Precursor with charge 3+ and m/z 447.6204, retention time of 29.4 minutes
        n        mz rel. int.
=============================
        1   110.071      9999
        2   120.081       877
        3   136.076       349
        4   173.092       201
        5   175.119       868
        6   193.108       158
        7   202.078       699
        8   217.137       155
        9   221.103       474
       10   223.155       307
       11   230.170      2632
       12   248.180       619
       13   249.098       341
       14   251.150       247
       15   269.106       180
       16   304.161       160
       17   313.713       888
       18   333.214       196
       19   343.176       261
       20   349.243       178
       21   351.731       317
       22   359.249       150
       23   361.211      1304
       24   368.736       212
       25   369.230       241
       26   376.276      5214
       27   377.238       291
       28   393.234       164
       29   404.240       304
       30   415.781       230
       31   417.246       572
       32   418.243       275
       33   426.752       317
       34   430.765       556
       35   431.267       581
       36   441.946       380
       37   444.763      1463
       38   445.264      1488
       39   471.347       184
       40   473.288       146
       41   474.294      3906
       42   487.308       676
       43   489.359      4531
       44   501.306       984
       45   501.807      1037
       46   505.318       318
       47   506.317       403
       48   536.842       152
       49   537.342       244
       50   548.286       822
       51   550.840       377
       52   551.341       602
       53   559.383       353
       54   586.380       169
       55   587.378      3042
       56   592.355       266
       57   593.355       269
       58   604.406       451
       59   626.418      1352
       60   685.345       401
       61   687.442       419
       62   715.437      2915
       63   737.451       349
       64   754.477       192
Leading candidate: [+229.1629]-MLIQHLK[+229.1629] (very high)
Modifications: a TMT 6/10/11-plex tag on the N-terminus and a TMT 6/10/11-plex tag on K7 | Molecular formula: C56[13C]8H111N13[15N]2O13S | Monoisotopic mass: 1339.8416 Da | Precursor mass error: -1.6 ppm | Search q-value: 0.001 | Precursor neutral mass: 1339.839 Da | Order not fixed by the main ion series: none
Assigned peaks: 110.071 is immonium H, 223.155 is HL-CO internal, 230.170 is tag ion, 251.150 is HL internal, 313.713 is y3²⁺, 333.214 is a1, 359.249 is y1-NH3, 361.211 is b1, 369.230 is y4-NH3²⁺, 376.276 is y1, 418.243 is b5-NH3²⁺, 426.752 is b5²⁺, 441.946 is parent-NH3³⁺, 471.347 is y2-H2O, 474.294 is b2, 489.359 is y2, 559.383 is a3, 587.378 is b3, 626.418 is y3, 687.442 is a4, 715.437 is b4, 737.451 is y4-NH3, 754.477 is y4

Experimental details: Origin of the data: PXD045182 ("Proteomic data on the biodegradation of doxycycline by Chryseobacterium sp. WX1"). The sample was taken from Chryseobacterium sp. P567. Sample conditions: strain: WX1; material: cells; time: 24 h; medium: doxycycline degradation medium. The sample was digested using trypsin. Fragmentation by HCD; spectra measured on Orbitrap Exploris 480.